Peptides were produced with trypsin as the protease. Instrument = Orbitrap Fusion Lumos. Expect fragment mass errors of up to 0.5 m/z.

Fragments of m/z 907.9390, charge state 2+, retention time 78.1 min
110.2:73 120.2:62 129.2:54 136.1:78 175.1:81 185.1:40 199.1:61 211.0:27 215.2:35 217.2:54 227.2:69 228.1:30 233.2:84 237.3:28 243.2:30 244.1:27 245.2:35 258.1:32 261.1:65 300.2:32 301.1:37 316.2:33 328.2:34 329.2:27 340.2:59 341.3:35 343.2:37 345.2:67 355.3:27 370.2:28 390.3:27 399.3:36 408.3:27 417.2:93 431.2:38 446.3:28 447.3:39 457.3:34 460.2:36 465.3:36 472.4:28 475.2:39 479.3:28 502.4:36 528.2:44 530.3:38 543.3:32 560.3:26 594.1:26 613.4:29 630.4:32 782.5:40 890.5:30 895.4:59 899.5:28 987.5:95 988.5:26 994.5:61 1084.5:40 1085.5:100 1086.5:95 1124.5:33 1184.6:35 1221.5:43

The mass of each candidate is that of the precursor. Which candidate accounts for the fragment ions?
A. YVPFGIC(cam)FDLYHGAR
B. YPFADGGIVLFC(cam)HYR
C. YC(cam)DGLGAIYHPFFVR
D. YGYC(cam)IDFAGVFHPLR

B fits best.

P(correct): 99%
Fragment annotation: {"110.2": "immonium H", "120.2": "immonium F", "175.1": "y1+", "233.2": "a2+", "243.2": "b2-H2O+", "261.1": "b2+", "390.3": "b3-H2O+", "408.3": "b3+", "457.3": "y3-H2O+", "475.2": "y3+", "479.3": "b4+", "594.1": "b5+", "782.5": "y5+", "895.4": "y6+", "994.5": "y7+", "1221.5": "y10+"}